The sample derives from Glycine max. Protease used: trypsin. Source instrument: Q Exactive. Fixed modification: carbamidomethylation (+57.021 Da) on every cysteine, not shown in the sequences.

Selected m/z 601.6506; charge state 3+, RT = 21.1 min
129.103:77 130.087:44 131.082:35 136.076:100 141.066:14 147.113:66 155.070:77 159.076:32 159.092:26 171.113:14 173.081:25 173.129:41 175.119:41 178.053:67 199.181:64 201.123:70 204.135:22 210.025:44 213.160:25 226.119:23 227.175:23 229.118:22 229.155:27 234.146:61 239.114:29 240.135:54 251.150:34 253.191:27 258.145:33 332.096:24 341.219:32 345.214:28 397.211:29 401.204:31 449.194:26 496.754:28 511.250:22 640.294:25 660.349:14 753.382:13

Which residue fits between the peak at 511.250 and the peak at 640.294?
The peaks are 129.044 apart, matching glutamate (E) with residue mass 129.043.

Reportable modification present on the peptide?
None to report.

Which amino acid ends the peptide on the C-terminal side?
Lysine, i.e. K.

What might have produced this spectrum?
GTVLIHTAEQLENYSK
Confidence in the match: 0.99
Next best: none

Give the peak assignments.
129.103 y1-H2O
130.087 y1-NH3
131.082 a2
136.076 immonium Y
141.066 b2-H2O
147.113 y1
159.076 b2
234.146 y2
240.135 b3-H2O
258.145 b3
397.211 y3
511.250 y4
640.294 y5
753.382 y6

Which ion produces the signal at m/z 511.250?
The peak at m/z 511.250 comes from y4, that is, the last 4 residues (NYSK), charge 1+.

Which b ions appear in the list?
b2 and b3.